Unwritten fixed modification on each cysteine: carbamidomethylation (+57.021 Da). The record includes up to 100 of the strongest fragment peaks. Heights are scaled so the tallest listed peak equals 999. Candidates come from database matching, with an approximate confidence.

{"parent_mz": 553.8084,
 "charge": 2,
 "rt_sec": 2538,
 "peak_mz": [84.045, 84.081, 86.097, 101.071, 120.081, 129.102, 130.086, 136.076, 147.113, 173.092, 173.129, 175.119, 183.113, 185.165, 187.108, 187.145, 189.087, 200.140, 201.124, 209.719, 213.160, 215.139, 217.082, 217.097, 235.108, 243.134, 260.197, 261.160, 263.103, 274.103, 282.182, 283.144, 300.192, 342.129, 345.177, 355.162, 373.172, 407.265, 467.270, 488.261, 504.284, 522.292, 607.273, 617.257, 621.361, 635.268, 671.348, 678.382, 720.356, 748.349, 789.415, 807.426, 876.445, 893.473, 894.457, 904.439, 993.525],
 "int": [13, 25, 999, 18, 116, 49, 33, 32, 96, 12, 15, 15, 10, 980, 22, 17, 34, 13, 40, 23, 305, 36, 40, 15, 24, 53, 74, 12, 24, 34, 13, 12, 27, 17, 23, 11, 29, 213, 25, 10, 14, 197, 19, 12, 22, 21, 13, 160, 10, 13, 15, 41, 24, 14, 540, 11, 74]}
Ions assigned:
* 84.045 = E-18 immonium
* 84.081 = K-17 immonium
* 86.097 = L/I immonium
* 120.081 = F immonium
* 129.102 = y1-18
* 130.086 = y1-17
* 147.113 = y1
* 185.165 = a2
* 187.108 = int. VS
* 189.087 = int. SE-28
* 213.160 = b2
* 217.082 = int. SE
* 235.108 = int. N(+0.98)F-28
* 260.197 = y2
* 261.160 = int. FL
* 263.103 = int. N(+0.98)F
* 274.103 = int. SEG
* 282.182 = b3-18
* 300.192 = b3
* 373.172 = int. VSEG
* 407.265 = y3
* 488.261 = y9-18^2+
* 504.284 = y4-18
* 522.292 = y4
* 621.361 = y5
* 678.382 = y6
* 789.415 = y7-18
* 807.426 = y7
* 876.445 = y8-18
* 894.457 = y8
* 993.525 = y9
ID: IVSEGVN(+0.98)FLK [99%]
Modified residues: deamidation on N7 | Precursor mass error: +0.3 ppm | Matched intensity: 89% | Measured neutral mass: 1105.602 Da | Stretches of unproven order: none

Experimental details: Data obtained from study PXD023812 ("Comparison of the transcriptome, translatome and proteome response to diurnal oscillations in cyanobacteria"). organism=Synechocystis sp. PCC 6803 substr. GT-I. Experimental condition: strain: PCC 6803 substrain GT-I; material: cells; medium: BG-11; setting: turbidostat photobioreactor, artificial day-night light regime, 7% CO2. Enzymatic digestion was performed using trypsin. Measured on Q Exactive HF (HCD).